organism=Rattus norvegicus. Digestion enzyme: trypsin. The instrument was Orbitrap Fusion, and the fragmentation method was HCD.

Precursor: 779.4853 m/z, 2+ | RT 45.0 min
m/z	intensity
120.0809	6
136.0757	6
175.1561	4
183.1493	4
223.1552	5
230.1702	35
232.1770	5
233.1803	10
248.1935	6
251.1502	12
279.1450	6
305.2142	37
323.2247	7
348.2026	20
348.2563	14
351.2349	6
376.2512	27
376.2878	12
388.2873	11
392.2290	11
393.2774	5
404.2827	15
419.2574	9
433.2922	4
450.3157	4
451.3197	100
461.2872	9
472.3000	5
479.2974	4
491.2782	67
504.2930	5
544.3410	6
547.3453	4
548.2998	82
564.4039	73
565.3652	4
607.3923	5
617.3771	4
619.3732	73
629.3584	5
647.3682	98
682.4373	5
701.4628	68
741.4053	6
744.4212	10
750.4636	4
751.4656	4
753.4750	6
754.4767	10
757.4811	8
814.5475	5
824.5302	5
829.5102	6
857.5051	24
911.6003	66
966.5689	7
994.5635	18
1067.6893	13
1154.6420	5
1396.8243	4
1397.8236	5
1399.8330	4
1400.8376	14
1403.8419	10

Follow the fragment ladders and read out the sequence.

At charge 2+, a precursor m/z of 779.4853 gives a neutral mass of 1556.956 Da.

y ions, from the C-terminus, starting at water plus a proton (19.018):
y1 451.3197: +432.3019 = K(+304.21)
y2 564.4039: +113.0842 = L/I
y3 701.4628: +137.0589 = H
y4 814.5475: +113.0847 = L/I
y5 911.6003: +97.0528 = P
y(n) 1067.6893: +156.0890 = a gap (could be R, or G + V, in either order)
Step from the final y ion to the whole peptide (MH+): 490.27 = a gap (could be W, or A + D, or E + G, after taking off the terminal +304.21, in either order)

b ladder (N-terminus first), start = proton (1.007):
b1 376.2512: +375.2439 = A with the terminal +304.21
b2 491.2782: +115.0270 = D
b3 548.2998: +57.0216 = G
b4 647.3682: +99.0684 = V
b5 744.4212: +97.0530 = P
b6 857.5051: +113.0839 = L/I
b7 994.5635: +137.0584 = H
From the last b ion to the whole peptide (MH+ - H2O): 545.39 = a gap (could be K(+304.21) + L/I, in either order)

Peptide match [+304.2071]-ADGVPIHLK[+304.2071]; calc. mass 1556.954 Da. The mass differences alone cannot distinguish L from I.

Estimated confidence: almost certain, 99%
Fragment annotation: y1 at 451.32; b4 at 647.37; b3 at 548.30; y2 at 564.40; a4 at 619.37; y3 at 701.46; b2 at 491.28; y5 at 911.60; tag ion at 305.21; b1 at 376.25; b6 at 857.51; int(PIH) at 348.20; b7 at 994.56; a1 at 348.26; y7 at 1067.69; int(IH) at 251.15; b5 at 744.42; int(PIHL) at 461.29; a7 at 966.57; a6 at 829.51; y4 at 814.55; int(IH-28) at 223.16; b4-18 at 629.36